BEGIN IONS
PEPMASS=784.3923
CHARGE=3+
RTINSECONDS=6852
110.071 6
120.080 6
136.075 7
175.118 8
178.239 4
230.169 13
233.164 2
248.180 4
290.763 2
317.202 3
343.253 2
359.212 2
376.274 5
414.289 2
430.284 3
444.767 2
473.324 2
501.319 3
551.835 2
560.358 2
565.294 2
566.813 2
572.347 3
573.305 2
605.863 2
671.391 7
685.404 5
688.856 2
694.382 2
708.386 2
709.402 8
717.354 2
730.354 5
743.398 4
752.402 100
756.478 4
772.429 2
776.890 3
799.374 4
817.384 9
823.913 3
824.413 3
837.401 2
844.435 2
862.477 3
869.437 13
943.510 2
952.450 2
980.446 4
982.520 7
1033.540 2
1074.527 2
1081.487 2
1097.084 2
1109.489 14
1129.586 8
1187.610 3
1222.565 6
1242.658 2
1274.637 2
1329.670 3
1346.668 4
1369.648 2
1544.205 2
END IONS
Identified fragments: y1 175.118, y5 572.347, y6 709.402, y7 869.437, y8 982.520, y9 1129.586, y9++ 565.294, b4 730.354, b5 817.384, b6 980.446, b7 1109.489, b8 1222.565, b9 1369.648, b5-H2O 799.374, a6 952.450, a7 1081.487, imm H 110.071, imm F 120.080, imm Y 136.075, intact tag 230.169
Candidate: (+229.16)-QQEDSYEIFIC(+57.02)HANVIR (0.99)
Modifications: a TMT 6/10/11-plex tag on the N-terminus and carbamidomethylation on C11
Chemical formula: C100[13C]4H160N27[15N]O32S
Theoretical neutral mass: 2350.1579 Da
Precursor error: -1.2 ppm
Matched intensity: 38%
Cleavages seen: 10 of 16
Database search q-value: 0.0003
Organism: Felis catus
Precursor neutral mass: 2350.155 Da

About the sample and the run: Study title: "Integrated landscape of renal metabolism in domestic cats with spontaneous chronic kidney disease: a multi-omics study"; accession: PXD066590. organism=Felis catus. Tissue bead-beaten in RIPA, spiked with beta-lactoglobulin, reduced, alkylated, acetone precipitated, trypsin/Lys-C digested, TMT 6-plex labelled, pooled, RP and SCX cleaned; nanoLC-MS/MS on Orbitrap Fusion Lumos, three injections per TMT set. Sample conditions: material: kidney cortex. Peptides were generated by digestion with trypsin. Instrument: Orbitrap Fusion Lumos.